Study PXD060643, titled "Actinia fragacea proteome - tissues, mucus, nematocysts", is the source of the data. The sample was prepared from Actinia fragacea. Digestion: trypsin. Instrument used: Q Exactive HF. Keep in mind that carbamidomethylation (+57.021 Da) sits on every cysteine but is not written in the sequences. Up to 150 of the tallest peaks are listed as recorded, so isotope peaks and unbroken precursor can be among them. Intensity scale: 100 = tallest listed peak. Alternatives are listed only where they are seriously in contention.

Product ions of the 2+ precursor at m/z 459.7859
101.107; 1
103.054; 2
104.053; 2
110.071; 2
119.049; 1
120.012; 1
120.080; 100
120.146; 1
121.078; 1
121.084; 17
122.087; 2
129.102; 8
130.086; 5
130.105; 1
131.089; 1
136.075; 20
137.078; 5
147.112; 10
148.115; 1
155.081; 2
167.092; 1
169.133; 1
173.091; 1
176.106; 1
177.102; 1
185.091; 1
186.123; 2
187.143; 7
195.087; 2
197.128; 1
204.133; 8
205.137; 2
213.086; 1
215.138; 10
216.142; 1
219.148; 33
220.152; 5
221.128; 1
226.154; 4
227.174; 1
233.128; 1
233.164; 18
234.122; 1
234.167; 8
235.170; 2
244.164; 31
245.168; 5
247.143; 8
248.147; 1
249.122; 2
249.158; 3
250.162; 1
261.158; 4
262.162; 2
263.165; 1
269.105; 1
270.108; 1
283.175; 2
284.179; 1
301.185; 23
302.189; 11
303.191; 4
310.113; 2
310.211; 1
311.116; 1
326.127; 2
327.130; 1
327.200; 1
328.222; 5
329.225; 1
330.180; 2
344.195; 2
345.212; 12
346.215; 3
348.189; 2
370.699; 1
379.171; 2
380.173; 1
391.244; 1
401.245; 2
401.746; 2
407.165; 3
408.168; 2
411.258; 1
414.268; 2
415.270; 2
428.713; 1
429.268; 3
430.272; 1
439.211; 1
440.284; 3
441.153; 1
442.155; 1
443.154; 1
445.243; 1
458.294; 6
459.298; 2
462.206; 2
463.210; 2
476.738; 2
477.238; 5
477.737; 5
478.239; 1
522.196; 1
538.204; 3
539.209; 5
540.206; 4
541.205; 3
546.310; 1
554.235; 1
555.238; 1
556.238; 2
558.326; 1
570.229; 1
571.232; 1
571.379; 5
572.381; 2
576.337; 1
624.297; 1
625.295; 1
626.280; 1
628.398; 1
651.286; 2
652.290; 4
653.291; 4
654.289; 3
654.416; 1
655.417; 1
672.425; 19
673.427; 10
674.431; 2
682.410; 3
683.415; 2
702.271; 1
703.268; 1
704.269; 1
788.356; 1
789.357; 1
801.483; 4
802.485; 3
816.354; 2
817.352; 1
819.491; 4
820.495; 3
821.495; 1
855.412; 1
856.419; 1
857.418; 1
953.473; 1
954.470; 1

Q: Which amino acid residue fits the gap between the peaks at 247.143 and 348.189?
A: Delta = 101.046; match: threonine (T) (residue mass 101.048).

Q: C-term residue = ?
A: The residue is lysine (K).

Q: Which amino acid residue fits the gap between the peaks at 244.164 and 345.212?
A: Between the peaks lies a gap of 101.048, matching threonine (T), for which the residue mass is 101.048.

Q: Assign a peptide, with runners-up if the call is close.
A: VFTIITPK
Estimated confidence: 0.99

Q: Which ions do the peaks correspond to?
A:
  101.107 imm(K)
  120.080 imm(F)
  121.084 imm(F) iso1
  122.087 imm(F) iso2
  129.102 y1-H2O
  130.086 y1-NH3
  130.105 y1-H2O iso1
  131.089 y1-NH3 iso1
  147.112 y1
  148.115 y1 iso1
  187.143 int TI-CO
  197.128 int TI-H2O
  215.138 int TI
  216.142 int TI iso1
  219.148 a2
  220.152 a2 iso1
  221.128 int FT-CO
  226.154 y2-H2O
  227.174 int II
  244.164 y2
  245.168 y2 iso1
  247.143 b2
  248.147 b2 iso1
  249.122 int FT
  310.211 int TII-H2O
  327.200 y3-H2O
  328.222 int TII
  329.225 int TII iso1
  330.180 b3-H2O
  345.212 y3
  346.215 y3 iso1
  348.189 b3
  401.245 y7-H2O++
  401.746 y7-H2O++ iso1
  429.268 int TIIT
  430.272 int TIIT iso1
  440.284 y4-H2O
  571.379 y5
  572.381 y5 iso1
  654.416 y6-H2O
  655.417 y6-H2O iso1
  672.425 y6
  673.427 y6 iso1
  674.431 y6 iso2
  801.483 y7-H2O
  802.485 y7-H2O iso1
  819.491 y7
  820.495 y7 iso1
  821.495 y7 iso2

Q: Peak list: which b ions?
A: b2 and b3.

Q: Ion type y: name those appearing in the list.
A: y1, y2, y3, y5, y6 and y7.

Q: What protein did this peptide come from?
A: Uncharacterized protein LOC116295620 isoform X4 (LOC116295620, A0A6P8I3F9, Actinia tenebrosa), residues 73 to 80.